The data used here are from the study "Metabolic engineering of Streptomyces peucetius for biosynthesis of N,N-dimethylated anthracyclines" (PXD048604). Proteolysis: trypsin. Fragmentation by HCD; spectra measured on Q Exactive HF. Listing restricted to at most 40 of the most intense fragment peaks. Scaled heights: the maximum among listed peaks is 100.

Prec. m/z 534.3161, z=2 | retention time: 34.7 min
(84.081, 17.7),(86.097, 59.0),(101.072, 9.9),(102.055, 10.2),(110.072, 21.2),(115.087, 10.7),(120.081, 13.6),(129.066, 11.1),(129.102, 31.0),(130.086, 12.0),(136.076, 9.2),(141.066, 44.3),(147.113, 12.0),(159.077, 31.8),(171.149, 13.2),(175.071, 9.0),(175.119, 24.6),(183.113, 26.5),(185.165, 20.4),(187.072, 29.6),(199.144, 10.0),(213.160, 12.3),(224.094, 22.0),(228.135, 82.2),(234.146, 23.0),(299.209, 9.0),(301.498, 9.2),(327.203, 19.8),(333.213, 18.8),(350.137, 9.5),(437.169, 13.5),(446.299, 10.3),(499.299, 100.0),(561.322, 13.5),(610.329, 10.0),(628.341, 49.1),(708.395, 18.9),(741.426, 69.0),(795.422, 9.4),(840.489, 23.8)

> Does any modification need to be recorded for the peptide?
None.

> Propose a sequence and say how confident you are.
GAVVIEPAVGR, probability 99%

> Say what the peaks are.
imm. L/I = 86.097; a2 = 101.072; imm. E = 102.055; b2 = 129.066; int. VV-CO = 171.149; y1 = 175.119; int. VI-CO = 185.165; int. VV = 199.144; int. VI = 213.160; b3 = 228.135; a4 = 299.209; b4 = 327.203; y5 = 499.299; y6-H2O = 610.329; y6 = 628.341; y7 = 741.426; y8 = 840.489

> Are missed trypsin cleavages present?
Zero.

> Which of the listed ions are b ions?
b2, b3 and b4.

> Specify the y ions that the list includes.
y1, y5, y6, y7 and y8.